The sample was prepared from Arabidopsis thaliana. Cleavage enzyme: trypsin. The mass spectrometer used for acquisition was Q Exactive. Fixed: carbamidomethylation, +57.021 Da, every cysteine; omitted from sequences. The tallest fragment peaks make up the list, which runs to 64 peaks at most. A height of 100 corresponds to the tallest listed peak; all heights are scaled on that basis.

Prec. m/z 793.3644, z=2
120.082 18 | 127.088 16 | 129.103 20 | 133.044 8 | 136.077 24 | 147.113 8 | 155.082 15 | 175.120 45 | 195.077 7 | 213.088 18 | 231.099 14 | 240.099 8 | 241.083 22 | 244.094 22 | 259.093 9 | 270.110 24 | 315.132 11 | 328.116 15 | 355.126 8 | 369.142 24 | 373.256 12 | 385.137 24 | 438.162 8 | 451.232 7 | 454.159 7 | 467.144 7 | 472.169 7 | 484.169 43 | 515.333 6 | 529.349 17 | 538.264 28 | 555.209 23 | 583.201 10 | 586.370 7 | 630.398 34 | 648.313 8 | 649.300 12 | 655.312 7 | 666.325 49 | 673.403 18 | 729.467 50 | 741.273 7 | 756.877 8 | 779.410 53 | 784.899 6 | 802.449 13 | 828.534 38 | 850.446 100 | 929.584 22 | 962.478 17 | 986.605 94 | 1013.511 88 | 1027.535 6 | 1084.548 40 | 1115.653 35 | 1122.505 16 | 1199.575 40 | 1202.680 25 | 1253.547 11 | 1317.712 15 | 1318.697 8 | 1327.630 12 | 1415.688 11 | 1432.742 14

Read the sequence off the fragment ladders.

Since the precursor at m/z 793.3644 has charge 2+, its neutral mass is 1584.714 Da.

y-ion ladder, read starting at the C-terminus, from H2O plus a proton (19.018):
y1 175.120: +156.102 = R
y3 451.232: +276.112 = perhaps E + F (order unknown)
y4 538.264: +87.032 = S
y5 666.325: +128.061 = Q
y6 779.410: +113.085 = L/I
y7 850.446: +71.036 = A
y8 1013.511: +163.065 = Y
y9 1084.548: +71.037 = A
y10 1199.575: +115.027 = D
y11 1327.630: +128.055 = Q
The gap from the last y ion to the whole peptide (MH+) is 258.09, which corresponds to maybe E + E

Together the steps give [258.09]QDAYALQS[276.112]R, with each open stretch written as its mass. L stands for leucine or isoleucine, which have the same mass.

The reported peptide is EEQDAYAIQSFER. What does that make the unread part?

- EE: calculated 258.085, observed 258.09
- FE: calculated 276.111, observed 276.112
Whole peptide: calculated 1584.706 Da, measured 1584.714.

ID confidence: confident
Fragment matches: y1 = 175.120, y3 = 451.232, y4 = 538.264, y5 = 666.325, y6 = 779.410, y7 = 850.446, y8 = 1013.511, y9 = 1084.548, y10 = 1199.575, y11 = 1327.630, b2 = 259.093, y5-H2O = 648.313, y5-NH3 = 649.300, y11-H2O^2 = 655.312, b2-H2O = 241.083, b3-H2O = 369.142, b4-H2O = 484.169, b5-H2O = 555.209, a2 = 231.099, int. QD = 244.094, int. QDA = 315.132, imm F = 120.082, imm Y = 136.077